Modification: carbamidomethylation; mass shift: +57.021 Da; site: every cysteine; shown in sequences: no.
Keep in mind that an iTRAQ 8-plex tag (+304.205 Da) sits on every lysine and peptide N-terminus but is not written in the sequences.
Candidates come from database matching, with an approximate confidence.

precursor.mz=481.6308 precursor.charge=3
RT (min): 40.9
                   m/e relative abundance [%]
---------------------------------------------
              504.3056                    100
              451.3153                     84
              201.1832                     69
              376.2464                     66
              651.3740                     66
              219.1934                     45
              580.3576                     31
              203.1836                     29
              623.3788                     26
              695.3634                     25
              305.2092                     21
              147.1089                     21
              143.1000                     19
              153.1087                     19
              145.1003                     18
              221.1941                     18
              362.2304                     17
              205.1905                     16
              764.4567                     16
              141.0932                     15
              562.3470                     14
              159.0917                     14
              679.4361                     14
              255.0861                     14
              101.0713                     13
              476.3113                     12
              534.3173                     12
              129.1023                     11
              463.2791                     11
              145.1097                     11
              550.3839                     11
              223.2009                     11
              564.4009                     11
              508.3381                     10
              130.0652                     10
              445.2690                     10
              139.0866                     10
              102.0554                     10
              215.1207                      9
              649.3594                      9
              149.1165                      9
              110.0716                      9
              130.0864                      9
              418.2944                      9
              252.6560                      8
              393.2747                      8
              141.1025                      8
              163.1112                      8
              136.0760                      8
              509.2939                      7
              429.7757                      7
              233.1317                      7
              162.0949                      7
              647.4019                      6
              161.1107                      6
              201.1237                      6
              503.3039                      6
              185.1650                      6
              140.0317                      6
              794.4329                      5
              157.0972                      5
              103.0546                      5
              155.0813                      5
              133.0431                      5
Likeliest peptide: AQFLVEK
Chance of being right: 99%
Mods: only the fixed ones | Monoisotopic mass: 1441.8754 Da | Bond coverage: 6 of 6 | Protein: Prohibitin-2 (PHB2, Q99623) | Location: 210-216 | Taxon: Homo sapiens
Fragment matches: 101.07 -> Imm-Q, 102.06 -> Imm-E, 305.21 -> intact tag, 376.25 -> b1, 451.32 -> y1, 476.31 -> a2, 504.31 -> b2, 534.32 -> y6++, 562.35 -> y2-H2O, 580.36 -> y2, 623.38 -> a3, 651.37 -> b3, 764.46 -> b4

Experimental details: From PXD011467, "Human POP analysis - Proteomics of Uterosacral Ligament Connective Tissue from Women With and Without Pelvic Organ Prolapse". Sample from Homo sapiens. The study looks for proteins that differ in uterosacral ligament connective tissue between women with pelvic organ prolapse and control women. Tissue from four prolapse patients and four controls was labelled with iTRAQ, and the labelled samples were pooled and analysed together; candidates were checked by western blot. Tissue ground in liquid nitrogen, extracted in SDS/DTT/Tris buffer at 95 °C with sonication, tryptic digestion, iTRAQ labelling, LC-MS/MS on a Q Exactive. Sample details: material: uterosacral ligament connective tissue. Digestion enzyme: trypsin. Spectra from Q Exactive.